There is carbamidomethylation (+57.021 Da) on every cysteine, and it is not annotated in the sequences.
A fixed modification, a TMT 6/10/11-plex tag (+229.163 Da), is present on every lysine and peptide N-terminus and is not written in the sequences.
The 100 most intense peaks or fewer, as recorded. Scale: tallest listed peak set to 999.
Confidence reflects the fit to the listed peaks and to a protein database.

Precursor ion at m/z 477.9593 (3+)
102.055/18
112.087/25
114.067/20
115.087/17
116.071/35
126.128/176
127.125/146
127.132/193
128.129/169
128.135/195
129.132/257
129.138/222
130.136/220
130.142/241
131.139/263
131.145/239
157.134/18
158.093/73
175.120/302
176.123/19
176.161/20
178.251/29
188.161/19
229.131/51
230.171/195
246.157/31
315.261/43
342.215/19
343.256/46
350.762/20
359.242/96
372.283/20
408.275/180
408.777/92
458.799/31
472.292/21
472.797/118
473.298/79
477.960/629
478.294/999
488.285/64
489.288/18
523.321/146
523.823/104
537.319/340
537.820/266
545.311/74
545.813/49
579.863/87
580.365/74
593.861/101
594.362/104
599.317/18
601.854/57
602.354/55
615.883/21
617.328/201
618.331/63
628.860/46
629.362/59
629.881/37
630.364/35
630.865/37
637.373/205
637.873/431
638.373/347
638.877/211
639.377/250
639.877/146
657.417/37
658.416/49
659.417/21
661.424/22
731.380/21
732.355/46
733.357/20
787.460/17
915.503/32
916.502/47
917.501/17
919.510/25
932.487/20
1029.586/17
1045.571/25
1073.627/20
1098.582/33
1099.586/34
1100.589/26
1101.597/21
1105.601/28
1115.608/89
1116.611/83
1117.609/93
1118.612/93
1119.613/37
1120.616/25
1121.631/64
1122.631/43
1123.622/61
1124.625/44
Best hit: IKDEELAR
Chance of being right: 99%
Mods: only the fixed ones
Molecular formula: C57[13C]8H112N14[15N]2O19
Explained intensity: 65%
Backbone bonds with an ion: 7 of 7
Protein's organism: Desulfitobacterium hafniense
Measured neutral mass: 1430.856 Da
Cleavage: one end was not made by the enzyme
Explained peaks: p+++ isotope = 478.29 | p+++ = 477.96 | b5++ = 537.32 | y1 = 175.12 | b5++ isotope = 537.82 | reporter = 131.14 | reporter = 129.13 | reporter = 130.14 | reporter = 131.15 | reporter = 129.14 | reporter = 130.14 | y5 = 617.33 | cleaved tag = 230.17 | reporter = 128.14 | reporter = 127.13 | b3++ = 408.28 | reporter = 126.13 | reporter = 128.13 | reporter = 127.13 | b4++ = 472.80 | b6++ isotope = 594.36 | b6++ = 593.86 | y3 = 359.24 | b3++ isotope = 408.78 | b4++ isotope = 473.30 | y7++ = 545.31 | y1-NH3 = 158.09 | y4 = 488.29 | y5 isotope = 618.33 | y2-NH3 = 229.13 | y7++ isotope = 545.81 | y6 = 732.36 | b1 = 343.26 | a1 = 315.26 | y2 = 246.16 | immonium R-NH3 = 112.09 | internal KDEE = 731.38 | y6 isotope = 733.36 | b5 = 1073.63 | b2++ = 350.76 | y1 isotope = 176.12 | y3-NH3 = 342.22 | immonium E = 102.06 | y4 isotope = 489.29 | y5-H2O = 599.32

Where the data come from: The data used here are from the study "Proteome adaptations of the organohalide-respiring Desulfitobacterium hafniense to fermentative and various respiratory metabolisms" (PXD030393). The sample analysed here came from Desulfitobacterium hafniense DCB-2. Sample details: strain: DCB-2; material: cells; extract: OFF-Gel peptide fraction; fraction: 03. Protein cleavage by trypsin. Run on Orbitrap Fusion Lumos, fragmented with HCD.